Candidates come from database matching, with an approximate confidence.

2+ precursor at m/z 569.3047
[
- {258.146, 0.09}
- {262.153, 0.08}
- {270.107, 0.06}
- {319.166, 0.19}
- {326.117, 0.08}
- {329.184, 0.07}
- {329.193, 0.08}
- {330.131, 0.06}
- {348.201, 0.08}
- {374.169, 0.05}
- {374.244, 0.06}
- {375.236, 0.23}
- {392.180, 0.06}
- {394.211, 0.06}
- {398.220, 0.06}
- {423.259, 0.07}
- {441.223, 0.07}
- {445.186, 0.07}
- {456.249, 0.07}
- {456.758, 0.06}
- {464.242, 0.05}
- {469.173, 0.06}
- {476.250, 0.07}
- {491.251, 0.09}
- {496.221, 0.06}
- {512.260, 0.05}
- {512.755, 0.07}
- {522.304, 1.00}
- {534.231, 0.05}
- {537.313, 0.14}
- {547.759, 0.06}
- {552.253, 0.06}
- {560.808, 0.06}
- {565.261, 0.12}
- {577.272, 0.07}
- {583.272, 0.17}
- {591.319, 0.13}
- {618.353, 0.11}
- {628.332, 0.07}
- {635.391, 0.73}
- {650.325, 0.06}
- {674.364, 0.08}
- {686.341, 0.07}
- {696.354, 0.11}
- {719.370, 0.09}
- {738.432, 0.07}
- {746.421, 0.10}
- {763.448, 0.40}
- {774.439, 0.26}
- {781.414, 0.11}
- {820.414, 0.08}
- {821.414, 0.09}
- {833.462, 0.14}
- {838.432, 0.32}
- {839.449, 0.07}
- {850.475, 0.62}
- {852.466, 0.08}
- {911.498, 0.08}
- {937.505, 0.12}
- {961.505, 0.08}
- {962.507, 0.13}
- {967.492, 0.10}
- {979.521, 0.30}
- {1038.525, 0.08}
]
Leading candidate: GTESQIFISR (99%)
Formula: C49H80N14O17; Monoisotopic mass: 1136.5826 Da; Precursor mass error: +10.8 ppm; Share of listed intensity explained: 49%; Cleavages seen: 7 of 9; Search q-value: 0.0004; Protein: Rab GDP dissociation inhibitor beta (GDI2, P50395); Residues: 393-402; Specificity: one end was not made by the enzyme
Labelled peaks:
262.15  y2
270.11  b3-18
329.18  int. SQI
374.24  int. IFI
375.24  y3
476.25  int. SQIF
522.30  y4
618.35  y5-17
635.39  y5
746.42  y6-17
763.45  y6
833.46  y7-17
850.48  y7
961.51  y8-18
962.51  y8-17
979.52  y8

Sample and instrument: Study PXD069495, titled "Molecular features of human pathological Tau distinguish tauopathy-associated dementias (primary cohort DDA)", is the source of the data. Sample: Homo sapiens. Conditions of this sample: material: cerebral cortex; clinical group: Alzheimer disease; extract: sarkosyl-insoluble fraction. The digest was prepared with trypsin. Data were collected on timsTOF Pro.